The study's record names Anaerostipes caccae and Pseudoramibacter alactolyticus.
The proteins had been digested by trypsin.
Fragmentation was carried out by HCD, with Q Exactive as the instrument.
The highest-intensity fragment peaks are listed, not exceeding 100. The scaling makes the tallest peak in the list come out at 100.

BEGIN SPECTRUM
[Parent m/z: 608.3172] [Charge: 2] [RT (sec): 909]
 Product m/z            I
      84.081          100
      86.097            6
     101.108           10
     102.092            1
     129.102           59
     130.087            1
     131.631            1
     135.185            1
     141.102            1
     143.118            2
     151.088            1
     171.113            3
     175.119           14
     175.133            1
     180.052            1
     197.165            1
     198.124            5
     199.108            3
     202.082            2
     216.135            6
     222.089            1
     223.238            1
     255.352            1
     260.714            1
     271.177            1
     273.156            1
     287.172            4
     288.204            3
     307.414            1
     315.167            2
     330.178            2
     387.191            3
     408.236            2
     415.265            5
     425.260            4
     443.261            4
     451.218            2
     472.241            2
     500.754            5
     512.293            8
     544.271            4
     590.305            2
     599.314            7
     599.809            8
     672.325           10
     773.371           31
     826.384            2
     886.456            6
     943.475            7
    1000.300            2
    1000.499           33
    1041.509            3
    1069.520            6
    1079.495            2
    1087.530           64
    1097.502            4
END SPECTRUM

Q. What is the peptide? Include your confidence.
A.
1) KSGGITC[Carbamidomethyl]SHLR - 99%

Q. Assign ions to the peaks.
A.
  84.08 imm. K-NH3
  1087.53 y10
  1000.50 y9
  773.37 y6
  175.12 y1
  101.11 a1
  672.33 y5
  599.81 parent-NH3++
  512.29 y4
  599.31 parent-H2O++
  943.48 y8
  216.14 b2
  1069.52 y10-H2O
  886.46 y7
  86.10 imm. L/I
  500.75 y9++
  198.12 b2-H2O
  415.27 a5
  544.27 y10++
  443.26 b5
  425.26 y3
  171.11 int(GI)
  199.11 b2-NH3
  288.20 y2
  1041.51 b10
  387.19 y6++
  143.12 int(GI-CO)
  330.18 b4
  315.17 int(SGGI)
  408.24 y3-NH3
  472.24 y8++
  202.08 int(SGG)
  273.16 b3
  271.18 y2-NH3

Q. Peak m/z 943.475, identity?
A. The ion y8 gives the peak at m/z 943.475; it corresponds to the last 8 residues (GITCSHLR), charge 1+.